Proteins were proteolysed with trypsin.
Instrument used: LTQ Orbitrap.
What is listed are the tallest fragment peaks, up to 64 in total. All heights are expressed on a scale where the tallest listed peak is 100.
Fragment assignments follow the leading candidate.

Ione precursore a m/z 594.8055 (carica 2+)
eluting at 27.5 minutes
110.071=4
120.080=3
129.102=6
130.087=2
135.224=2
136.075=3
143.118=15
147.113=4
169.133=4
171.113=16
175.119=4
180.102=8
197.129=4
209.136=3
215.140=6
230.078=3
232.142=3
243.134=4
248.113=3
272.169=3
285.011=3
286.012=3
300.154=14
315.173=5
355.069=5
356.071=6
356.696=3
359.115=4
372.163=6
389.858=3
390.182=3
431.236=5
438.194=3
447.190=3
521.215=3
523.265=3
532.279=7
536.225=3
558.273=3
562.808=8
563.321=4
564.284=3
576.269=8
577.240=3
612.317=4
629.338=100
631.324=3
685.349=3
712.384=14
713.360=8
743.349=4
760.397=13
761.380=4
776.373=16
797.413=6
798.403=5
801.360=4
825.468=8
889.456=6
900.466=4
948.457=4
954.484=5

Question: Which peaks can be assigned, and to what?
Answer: 175.119 y1 +R | 232.142 y2 +G | 431.236 y4 +AQ | 532.279 y5 +T | 629.338 y6 +P | 315.173 y6(2+) | 776.373 y7 +M[Oxidation] | 889.456 y8 +L | 171.113 b2 +GI | 300.154 b3 +E | 612.317 y6-NH3 | 143.118 a2 | 562.808 prec-CH4SO(2+) | 215.140 int. IE-CO | 243.134 int. IE

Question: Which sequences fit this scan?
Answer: {"GIELM[Oxidation]PTAQGR": 0.99}

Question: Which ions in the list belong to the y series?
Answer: y1, y2, y4, y5, y6, y7 and y8.

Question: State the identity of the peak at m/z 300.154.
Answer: The ion b3 gives the peak at m/z 300.154; it corresponds to the first 3 residues (GIE), charge 1+.